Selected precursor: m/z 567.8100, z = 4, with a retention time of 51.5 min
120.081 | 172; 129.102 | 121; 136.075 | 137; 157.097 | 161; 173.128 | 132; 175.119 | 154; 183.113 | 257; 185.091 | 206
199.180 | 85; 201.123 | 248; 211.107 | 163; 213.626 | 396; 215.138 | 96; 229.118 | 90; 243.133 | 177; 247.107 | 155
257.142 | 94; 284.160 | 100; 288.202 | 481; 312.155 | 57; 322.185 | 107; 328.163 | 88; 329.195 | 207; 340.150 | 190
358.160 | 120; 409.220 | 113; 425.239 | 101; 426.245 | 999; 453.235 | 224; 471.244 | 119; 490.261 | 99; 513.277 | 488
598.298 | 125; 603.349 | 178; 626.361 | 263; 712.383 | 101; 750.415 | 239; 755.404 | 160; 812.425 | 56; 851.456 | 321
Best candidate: EVELIVQEKPFTVEISPGPR as its M+1 isotope (leaning, 80%); else EVELIVQ(+0.98)EKPFTVEISPGPR (doubtful, 10%)
Deamidation and a 13C precursor both add about 1 Da.
Neutral mass: 2267.211 Da (M+1 peak)
Peak assignments (top candidate): 426.245 y4, 513.277 y5, 213.626 y4++, 626.361 y6, 201.123 a2, 453.235 b4-H2O, 329.195 y3, 185.091 int(SP), 340.150 b3-H2O, 243.133 int(EL), 120.081 immonium F, 211.107 b2-H2O, 157.097 int(SP-CO), 755.404 y7, 175.119 y1, 358.160 b3, 471.244 b4, 409.220 y4-NH3, 215.138 int(EL-CO), 257.142 y5++, 229.118 b2

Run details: The sample was prepared from Homo sapiens. Proteolysis was carried out with trypsin. Frag. method: HCD.